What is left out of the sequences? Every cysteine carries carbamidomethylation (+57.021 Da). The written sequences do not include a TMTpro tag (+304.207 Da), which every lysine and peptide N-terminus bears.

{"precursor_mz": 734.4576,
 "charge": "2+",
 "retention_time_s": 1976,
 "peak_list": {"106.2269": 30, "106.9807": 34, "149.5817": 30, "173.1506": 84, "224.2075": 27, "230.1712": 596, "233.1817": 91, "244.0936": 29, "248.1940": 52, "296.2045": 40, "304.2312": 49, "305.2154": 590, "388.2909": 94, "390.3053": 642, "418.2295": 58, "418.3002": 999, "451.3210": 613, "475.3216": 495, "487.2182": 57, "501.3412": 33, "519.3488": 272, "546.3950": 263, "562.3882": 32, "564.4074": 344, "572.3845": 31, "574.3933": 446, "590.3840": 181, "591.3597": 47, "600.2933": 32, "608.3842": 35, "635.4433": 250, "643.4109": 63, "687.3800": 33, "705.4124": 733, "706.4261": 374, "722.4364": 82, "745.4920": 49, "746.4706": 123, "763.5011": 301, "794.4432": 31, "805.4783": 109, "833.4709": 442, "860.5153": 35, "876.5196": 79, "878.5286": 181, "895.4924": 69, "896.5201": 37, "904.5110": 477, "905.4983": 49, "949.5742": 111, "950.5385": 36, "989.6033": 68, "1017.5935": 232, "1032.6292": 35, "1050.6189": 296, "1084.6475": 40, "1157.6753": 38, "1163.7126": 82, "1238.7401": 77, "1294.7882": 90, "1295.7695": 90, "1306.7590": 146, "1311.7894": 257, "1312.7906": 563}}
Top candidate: ITADQALK
Chance of being right: 0.99
Calculated mass: 1466.8954 Da; Precursor mass error: +3.6 ppm; Share of listed intensity explained: 62%; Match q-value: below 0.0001; Protein match: Calcium/calmodulin-dependent protein kinase type II subunit gamma (Camk2g, Q923T9); Position in protein: 261-268; Species: Mus musculus
Ion assignments: internal-DQ 244.0936, cleaved tag 305.2154, a1 390.3053, b1 418.3002, y1 451.3210, b2-H2O 501.3412, b2 519.3488, y2-H2O 546.3950, a3 562.3882, y2 564.4074, b3 590.3840, y3 635.4433, b4 705.4124, y4-H2O 745.4920, y4-NH3 746.4706, y4 763.5011, a5 805.4783, b5 833.4709, y5-H2O 860.5153, a6 876.5196, y5 878.5286, b6 904.5110, y6 949.5742, a7 989.6033, b7 1017.5935, y7 1050.6189

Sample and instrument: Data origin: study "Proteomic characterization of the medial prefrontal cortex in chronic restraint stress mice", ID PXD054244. Species: Mus musculus. Experimental condition: material: medial prefrontal cortex. Protein cleavage by trypsin. The instrument was Orbitrap Fusion Lumos.